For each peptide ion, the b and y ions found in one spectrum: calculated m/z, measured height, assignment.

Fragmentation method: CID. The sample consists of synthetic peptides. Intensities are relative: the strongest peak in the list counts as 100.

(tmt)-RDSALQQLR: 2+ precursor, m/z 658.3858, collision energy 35
815.473: 100 y7
930.500: 76 y8
501.298: 72 b2
571.330: 54 b8^2
1141.653: 49 b8
386.271: 44 b1
514.788: 43 b7^2
544.320: 11 y4
728.441: 11 y6
772.451: 10 b5
900.510: 10 b6
1028.569: 10 b7
588.330: 8 b3
288.203: 6 y2
416.262: 6 y3
450.759: 6 b6^2
272.664: 4 y4^2
330.187: 2 b4^2
364.724: 1 y6^2

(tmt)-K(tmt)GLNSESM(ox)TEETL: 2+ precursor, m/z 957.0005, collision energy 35
840.929: 100 b11^2
891.453: 67 b12^2
776.408: 48 b10^2
1087.651: 20 b6
587.428: 14 b1
544.329: 12 b6^2
661.363: 12 b8^2
711.887: 12 b9^2
871.577: 9 b4
1174.683: 7 b7
757.534: 6 b3
1321.719: 3 b8
644.450: 2 b2
826.350: 2 y7
1156.467: 2 y10
1326.573: 2 y12

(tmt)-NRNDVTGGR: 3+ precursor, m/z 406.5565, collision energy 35
365.196: 100 b4^2
489.278: 38 y5
390.210: 24 y4
522.275: 15 b8^2
250.661: 7 b2^2
289.162: 6 y3
307.682: 6 b3^2
493.764: 6 b7^2
175.119: 4 y1
344.213: 3 b1
465.254: 3 b6^2
500.314: 3 b2
604.305: 3 y6
414.730: 2 b5^2
718.348: 2 y7

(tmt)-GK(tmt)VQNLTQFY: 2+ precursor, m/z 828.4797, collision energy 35
664.409: 100 b8^2
737.943: 82 b9^2
549.855: 29 b6^2
600.379: 28 b7^2
493.313: 18 b5^2
1098.703: 12 b6
1199.751: 11 b7
743.518: 7 b3
871.577: 7 b4
644.450: 6 b2
985.620: 6 b5
329.150: 3 y2
558.256: 3 y4
785.383: 3 y6
1327.810: 3 b8
457.208: 2 y3
671.340: 2 y5
685.388: 1 y9^2
913.441: 1 y7

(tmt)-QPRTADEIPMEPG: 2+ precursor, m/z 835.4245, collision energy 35
749.382: 100 b11^2
1140.621: 37 b8
684.861: 21 b10^2
797.908: 18 b12^2
358.229: 13 b1
1497.757: 13 b11
619.341: 12 b9^2
772.355: 12 y7
1027.537: 12 b7
449.751: 11 b6^2
898.494: 11 b6
530.228: 10 y5
514.272: 9 b7^2
570.814: 7 b8^2
643.312: 7 y6
1312.620: 7 y12
783.467: 4 b5
1368.714: 4 b10
712.430: 2 b4
302.135: 1 y3
611.383: 1 b3
887.382: 1 y8

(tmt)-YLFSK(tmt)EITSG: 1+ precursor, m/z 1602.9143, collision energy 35
1226.719: 100 b6
1339.803: 66 b7
1440.850: 37 b8
1097.604: 32 y8
1527.882: 25 b9
1210.688: 14 y9
950.536: 11 y7
653.386: 5 b3
863.504: 4 y6
740.418: 3 b4
506.246: 2 y5

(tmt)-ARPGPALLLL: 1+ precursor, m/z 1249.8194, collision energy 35
1118.725: 100 b9
793.518: 70 y8
1005.641: 44 b8
457.308: 43 b2
892.557: 20 b7
779.473: 17 b6
949.619: 17 y9
611.383: 10 b4
639.444: 4 y6
708.435: 4 b5
554.361: 3 b3

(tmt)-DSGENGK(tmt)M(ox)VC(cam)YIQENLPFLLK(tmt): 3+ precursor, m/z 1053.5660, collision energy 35
846.565: 100 y5
1157.066: 54 b16^2
1100.524: 37 b15^2
978.982: 20 b13^2
914.952: 14 b12^2
959.649: 14 y6
1073.692: 14 y7
1330.793: 14 y9
1392.719: 14 b9
1407.750: 14 y20^2
376.276: 11 y1
858.410: 11 b11^2
1279.127: 11 b18^2
1335.724: 11 y18^2
489.360: 9 y2
602.444: 9 y3
1202.735: 9 y8
1271.202: 9 y17^2
345.197: 6 b1
573.811: 6 b7^2
618.293: 6 b4
749.512: 6 y4
776.879: 6 b10^2
1043.503: 6 b14^2
1364.234: 6 y19^2
1443.877: 6 y10
1766.971: 6 y12
696.863: 3 b9^2
883.989: 3 y12^2
1007.041: 3 y14^2

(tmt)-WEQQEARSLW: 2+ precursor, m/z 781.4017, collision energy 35
632.352: 100 y5
930.452: 97 b5
679.357: 74 b9^2
579.299: 55 b7^2
545.292: 44 b2
622.815: 35 b8^2
1017.511: 33 y8
1146.554: 33 y9
801.409: 23 b4
416.250: 20 b1
673.351: 20 b3
1001.489: 20 b6
889.453: 10 y7
761.394: 8 y6
561.314: 7 y4
318.181: 2 y2
445.230: 2 y7^2
573.781: 2 y9^2
1244.622: 2 b8
1357.706: 2 b9
1157.590: 1 b7

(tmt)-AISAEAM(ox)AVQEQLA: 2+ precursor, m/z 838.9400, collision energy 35
1089.581: 100 b9
588.299: 29 y5
701.403: 21 b5
758.404: 21 y7
919.476: 21 b7
1217.640: 21 b10
414.291: 14 b2
572.361: 14 b4
687.367: 14 y6
772.440: 14 b6
976.477: 14 y9
990.513: 14 b8
1263.589: 14 y12
1105.519: 7 y10
1346.682: 7 b11

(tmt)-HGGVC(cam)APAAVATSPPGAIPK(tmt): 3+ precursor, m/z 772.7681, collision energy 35
908.461: 100 b7
473.328: 40 y2
704.864: 35 b13^2
1408.836: 35 y13
922.488: 23 b18^2
865.946: 22 b17^2
610.824: 20 b11^2
661.348: 18 b12^2
811.408: 17 b6
586.413: 12 y3
740.371: 12 b5
376.276: 10 y1
525.771: 10 b9^2
995.609: 10 y8
454.734: 7 b7^2
1096.656: 7 y9
657.450: 5 y4
714.471: 5 y5
753.390: 5 b14^2
406.208: 3 b6^2
548.832: 3 y9^2
584.350: 3 y10^2
669.403: 3 y12^2
801.917: 3 b15^2
830.427: 3 b16^2
971.014: 3 b19^2
1149.604: 3 b10
1167.693: 3 y10
633.885: 2 y11^2
788.967: 2 y15^2
979.498: 2 b8
1050.535: 2 b9
1220.641: 2 b11
1321.688: 2 b12

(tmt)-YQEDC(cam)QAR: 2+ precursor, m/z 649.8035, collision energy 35
534.245: 100 y4
765.362: 96 b4
521.292: 22 b2
1124.488: 8 b7
925.392: 7 b5
778.315: 4 y6
1053.451: 3 b6
246.156: 2 y2
325.140: 2 y5^2
453.690: 1 y7^2